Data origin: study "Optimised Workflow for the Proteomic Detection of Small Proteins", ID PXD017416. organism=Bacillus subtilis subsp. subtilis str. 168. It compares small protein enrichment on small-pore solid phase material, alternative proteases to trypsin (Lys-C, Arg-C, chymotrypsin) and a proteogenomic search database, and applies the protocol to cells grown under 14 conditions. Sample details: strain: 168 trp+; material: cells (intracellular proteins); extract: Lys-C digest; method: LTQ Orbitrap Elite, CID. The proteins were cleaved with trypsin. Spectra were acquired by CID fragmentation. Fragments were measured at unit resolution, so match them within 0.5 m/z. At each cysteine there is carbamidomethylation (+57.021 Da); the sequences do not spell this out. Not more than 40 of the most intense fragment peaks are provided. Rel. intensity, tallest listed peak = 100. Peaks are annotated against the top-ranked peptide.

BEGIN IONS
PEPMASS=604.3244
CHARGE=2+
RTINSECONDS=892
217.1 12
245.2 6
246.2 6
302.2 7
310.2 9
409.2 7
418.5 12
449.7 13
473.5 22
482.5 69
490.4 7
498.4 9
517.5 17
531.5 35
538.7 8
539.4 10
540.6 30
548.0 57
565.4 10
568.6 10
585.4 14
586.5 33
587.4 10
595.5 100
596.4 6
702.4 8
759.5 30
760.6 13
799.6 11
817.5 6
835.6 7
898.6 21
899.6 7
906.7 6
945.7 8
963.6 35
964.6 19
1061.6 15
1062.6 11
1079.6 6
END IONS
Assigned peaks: 310.2 is y(2)+ +YK, 409.2 is y(3)+ +V, 565.4 is y(4)+ +R, 702.4 is y(5)+ +H, 759.5 is y(6)+ +G, 906.7 is y(7)+ +F, 963.6 is y(8)+ +G, 482.5 is y(8)++, 548.0 is y(9)++ +M, 245.2 is b(2)+ +IM, 302.2 is b(3)+ +G, 799.6 is b(7)+, 898.6 is b(8)+ +V, 1061.6 is b(9)+ +Y, 531.5 is b(9)++, 217.1 is a(2)+, 595.5 is parent-H2O++, 760.6 is y(6)+ 13C, 899.6 is b(8)+ 13C, 964.6 is y(8)+ 13C, 1062.6 is b(9)+ 13C
Likeliest peptide: IMGFGHRVYK
Certainty: almost certain, 98%
Modified residues: none
Chemical formula: C56H86N16O12S
Calculated monoisotopic mass: 1206.6332 Da
Share of listed intensity explained: 68%
Backbone bonds with an ion: 9 of 9
Observed mass: 1206.634 Da
Order not shown by the fragments: none